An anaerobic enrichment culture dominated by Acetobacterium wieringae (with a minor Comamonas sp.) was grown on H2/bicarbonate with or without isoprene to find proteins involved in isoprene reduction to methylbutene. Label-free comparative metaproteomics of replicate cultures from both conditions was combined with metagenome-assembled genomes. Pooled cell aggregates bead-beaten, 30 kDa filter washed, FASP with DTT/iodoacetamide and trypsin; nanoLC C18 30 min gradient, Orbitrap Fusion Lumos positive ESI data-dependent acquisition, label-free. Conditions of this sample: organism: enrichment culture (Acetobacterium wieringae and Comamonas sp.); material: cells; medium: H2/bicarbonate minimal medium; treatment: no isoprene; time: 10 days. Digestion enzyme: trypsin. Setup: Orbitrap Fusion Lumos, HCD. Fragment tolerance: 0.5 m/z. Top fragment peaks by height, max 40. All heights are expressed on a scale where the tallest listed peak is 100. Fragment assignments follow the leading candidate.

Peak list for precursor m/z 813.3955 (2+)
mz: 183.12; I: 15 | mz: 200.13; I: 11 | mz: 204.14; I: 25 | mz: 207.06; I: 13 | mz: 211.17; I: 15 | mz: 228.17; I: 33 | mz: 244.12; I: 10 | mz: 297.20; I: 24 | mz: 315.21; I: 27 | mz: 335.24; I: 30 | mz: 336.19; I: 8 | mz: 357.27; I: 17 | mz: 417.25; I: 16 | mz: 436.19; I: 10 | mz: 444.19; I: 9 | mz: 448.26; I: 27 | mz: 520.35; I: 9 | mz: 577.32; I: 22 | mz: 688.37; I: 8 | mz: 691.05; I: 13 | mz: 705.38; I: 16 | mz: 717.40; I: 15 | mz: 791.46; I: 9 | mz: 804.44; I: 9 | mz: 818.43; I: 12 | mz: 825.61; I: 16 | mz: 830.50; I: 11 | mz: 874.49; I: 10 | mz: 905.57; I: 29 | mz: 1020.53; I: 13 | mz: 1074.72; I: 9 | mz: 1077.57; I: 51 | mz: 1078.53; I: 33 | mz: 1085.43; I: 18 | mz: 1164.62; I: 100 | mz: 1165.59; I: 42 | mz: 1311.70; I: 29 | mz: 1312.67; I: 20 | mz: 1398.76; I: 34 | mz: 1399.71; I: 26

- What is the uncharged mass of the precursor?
  M = (m/z − 1.00728) × 2 = 1624.776 Da.

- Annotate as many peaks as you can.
  m/z 1164.62: y11
m/z 1077.57: y10
m/z 1165.59: y11 isotope
m/z 1398.76: y13
m/z 1078.53: y10 isotope
m/z 228.17: b2
m/z 335.24: y3
m/z 905.57: y8
m/z 1311.70: y12
m/z 315.21: b3
m/z 448.26: y4
m/z 1399.71: y13 isotope
m/z 204.14: y2
m/z 297.20: b3-H2O
m/z 577.32: y5
m/z 1312.67: y12 isotope
m/z 705.38: y6
m/z 211.17: b2-NH3
m/z 691.05: y13-H2O^2+
m/z 1020.53: y9
m/z 818.43: y7
m/z 200.13: a2
m/z 804.44: p-H2O^2+
m/z 444.19: b4-H2O
m/z 688.37: y6-NH3

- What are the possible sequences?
  LNSFSGDSLQELMGK
ID confidence: very high, 99%

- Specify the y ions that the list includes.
  y2, y3, y4, y5, y6, y7, y8, y9, y10, y11, y12 and y13.

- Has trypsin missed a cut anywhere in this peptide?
  There are none.

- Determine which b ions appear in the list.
  b2 and b3.

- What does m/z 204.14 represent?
  For m/z 204.14, the assignment is y2: the last 2 residues (GK), charge 1+.